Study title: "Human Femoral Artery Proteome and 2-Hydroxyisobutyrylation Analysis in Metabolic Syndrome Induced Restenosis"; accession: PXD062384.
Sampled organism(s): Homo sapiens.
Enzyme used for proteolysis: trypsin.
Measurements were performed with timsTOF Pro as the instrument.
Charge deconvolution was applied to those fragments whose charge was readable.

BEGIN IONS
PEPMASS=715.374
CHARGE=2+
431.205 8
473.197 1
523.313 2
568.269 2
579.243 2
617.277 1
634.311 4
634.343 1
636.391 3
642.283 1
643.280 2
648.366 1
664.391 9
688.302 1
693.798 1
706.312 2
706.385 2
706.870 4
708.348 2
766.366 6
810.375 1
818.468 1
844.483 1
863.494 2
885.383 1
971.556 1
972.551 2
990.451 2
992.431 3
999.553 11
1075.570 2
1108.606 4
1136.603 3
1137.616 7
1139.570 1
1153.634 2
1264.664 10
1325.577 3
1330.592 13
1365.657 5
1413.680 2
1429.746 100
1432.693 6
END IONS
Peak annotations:
y3: 431.21
y4: 568.27
a6: 636.39
b6: 664.39
p-NH3++: 706.87
y6: 766.37
b8-H2O: 844.48
a9: 971.56
b9: 999.55
b10: 1136.60
b11: 1264.66
p: 1429.75
Likeliest peptide: RHTGVIPTHHQF (more likely than not)
Neutral mass: 1428.733 Da